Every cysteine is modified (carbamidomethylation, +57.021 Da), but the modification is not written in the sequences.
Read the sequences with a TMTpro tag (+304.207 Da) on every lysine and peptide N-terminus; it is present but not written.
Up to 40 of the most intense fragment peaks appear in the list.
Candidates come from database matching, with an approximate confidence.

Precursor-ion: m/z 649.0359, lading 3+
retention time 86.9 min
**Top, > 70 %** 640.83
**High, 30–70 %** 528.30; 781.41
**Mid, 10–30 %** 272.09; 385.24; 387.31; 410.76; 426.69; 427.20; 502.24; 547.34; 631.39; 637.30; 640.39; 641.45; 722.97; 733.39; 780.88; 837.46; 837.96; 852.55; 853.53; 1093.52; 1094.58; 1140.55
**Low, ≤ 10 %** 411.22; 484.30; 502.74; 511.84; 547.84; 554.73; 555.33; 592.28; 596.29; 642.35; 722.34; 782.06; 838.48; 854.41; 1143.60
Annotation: 781.41 [b13^2] | 852.55 [y8] | 547.34 [b8^2] | 837.96 [b14^2] | 853.53 [y8 iso1] | 272.09 [y2] | 385.24 [y3] | 1093.52 [b8] | 426.69 [y8^2] | 410.76 [b5^2] | 1094.58 [b8 iso1] | 733.39 [b4] | 484.30 [y4] | 555.33 [y5] | 722.34 [b12-18^2] | 596.29 [b9^2]
Proposed peptides: {"TLDVSSDAPLSAVLPR": "90%"}
Theoretical neutral mass: 1944.0852 Da; Error: +0.3 ppm; Matched intensity: 40%; Cleavages seen: 8 of 15; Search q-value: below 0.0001

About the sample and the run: Organism(s): Streptomyces formicae. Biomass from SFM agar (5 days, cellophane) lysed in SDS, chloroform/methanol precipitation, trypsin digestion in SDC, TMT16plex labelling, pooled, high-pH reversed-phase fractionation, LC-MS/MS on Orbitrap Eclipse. Sample conditions: material: whole-cell biomass; medium: SFM agar; time: 5 days growth. The digestion used trypsin. Setup: Orbitrap Eclipse, CID. The fragment scans are low resolution (about ±0.5 m/z).